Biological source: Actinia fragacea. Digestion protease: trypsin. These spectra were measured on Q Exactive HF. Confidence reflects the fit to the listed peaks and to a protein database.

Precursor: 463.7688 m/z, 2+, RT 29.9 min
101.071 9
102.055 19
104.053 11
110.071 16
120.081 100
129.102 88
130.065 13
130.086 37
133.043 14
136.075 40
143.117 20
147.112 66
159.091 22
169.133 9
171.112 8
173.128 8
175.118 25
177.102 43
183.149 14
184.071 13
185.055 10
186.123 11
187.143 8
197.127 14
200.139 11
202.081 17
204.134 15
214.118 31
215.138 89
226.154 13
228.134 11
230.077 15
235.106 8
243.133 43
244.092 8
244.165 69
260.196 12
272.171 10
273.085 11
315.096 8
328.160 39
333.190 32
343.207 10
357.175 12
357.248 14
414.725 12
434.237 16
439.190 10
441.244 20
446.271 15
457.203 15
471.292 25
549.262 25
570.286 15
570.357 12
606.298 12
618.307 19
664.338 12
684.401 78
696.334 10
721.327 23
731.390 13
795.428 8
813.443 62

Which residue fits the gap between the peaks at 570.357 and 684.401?
The match is asparagine (N): gap 114.044, residue mass 114.043.

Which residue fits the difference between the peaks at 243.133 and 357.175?
The separation is 114.042, consistent with asparagine (N) at residue mass 114.043.

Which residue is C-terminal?
Lysine, symbol K.

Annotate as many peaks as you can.
mz,ion
147.112,y1 +K
244.165,y2 +P
357.248,y3 +L
471.292,y4 +N
570.357,y5 +V
684.401,y6 +N
813.443,y7 +E
243.133,b2 +IE
357.175,b3 +N
570.286,b5 +VN
129.102,y1-H2O
130.086,y1-NH3
226.154,y2-H2O
795.428,y7-H2O
215.138,a2
328.160,int(NVN)
441.244,int(NVNL)
457.203,int(ENVN)
102.055,immonium E

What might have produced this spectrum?
IENVNLPK [0.99]

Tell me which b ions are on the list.
b2, b3 and b5.

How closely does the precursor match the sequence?
Compared with the calculated m/z (463.7689), the error amounts to -0.3 ppm.